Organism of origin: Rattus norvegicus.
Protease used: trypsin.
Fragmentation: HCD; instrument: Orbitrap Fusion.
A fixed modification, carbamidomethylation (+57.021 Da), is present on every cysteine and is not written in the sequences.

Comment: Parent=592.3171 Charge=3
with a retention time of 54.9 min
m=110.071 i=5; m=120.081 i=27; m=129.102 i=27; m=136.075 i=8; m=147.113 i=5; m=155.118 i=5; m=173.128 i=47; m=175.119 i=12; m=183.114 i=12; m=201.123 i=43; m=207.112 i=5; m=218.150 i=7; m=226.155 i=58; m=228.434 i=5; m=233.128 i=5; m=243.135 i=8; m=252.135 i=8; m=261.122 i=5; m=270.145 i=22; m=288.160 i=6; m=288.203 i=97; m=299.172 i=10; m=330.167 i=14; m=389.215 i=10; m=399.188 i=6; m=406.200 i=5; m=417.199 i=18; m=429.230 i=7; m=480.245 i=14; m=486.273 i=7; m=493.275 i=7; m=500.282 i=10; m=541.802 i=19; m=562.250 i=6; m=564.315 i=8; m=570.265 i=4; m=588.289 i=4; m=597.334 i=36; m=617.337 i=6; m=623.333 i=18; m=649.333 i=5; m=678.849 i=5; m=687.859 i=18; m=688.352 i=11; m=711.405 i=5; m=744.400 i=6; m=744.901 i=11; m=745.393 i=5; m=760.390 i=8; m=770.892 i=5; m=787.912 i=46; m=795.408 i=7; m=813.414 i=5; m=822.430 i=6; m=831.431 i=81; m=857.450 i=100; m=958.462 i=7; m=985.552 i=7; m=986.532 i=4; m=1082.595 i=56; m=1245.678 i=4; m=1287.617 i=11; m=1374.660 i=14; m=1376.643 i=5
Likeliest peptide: ISSLEYPKPYPPDLR (very high)
Molecular formula: C83H127N19O24
Share of listed intensity explained: 79%
Observed mass: 1773.929 Da
Annotated peaks: imm(Y) at 136.075, a2 at 173.128, y1 at 175.119, b2-H2O at 183.114, b2 at 201.123, PK internal at 226.155, YP-CO internal at 233.128, LE internal at 243.135, YP internal at 261.122, b3-H2O at 270.145, b3 at 288.160, y2 at 288.203, y5++ at 299.172, SLE internal at 330.167, YPK internal at 389.215, LEY internal at 406.200, SSLE internal at 417.199, y7++ at 429.230, YPKP internal at 486.273, y8++ at 493.275, y4 at 500.282, y9++ at 541.802, y5 at 597.334, y10++ at 623.333, y11-H2O++ at 678.849, y11++ at 687.859, y12++ at 744.400, y12++ isotope at 744.901, y6 at 760.390, y13++ at 787.912, y14-H2O++ at 822.430, y14++ at 831.431, y7 at 857.450, y8 at 985.552, y9 at 1082.595, y10 at 1245.678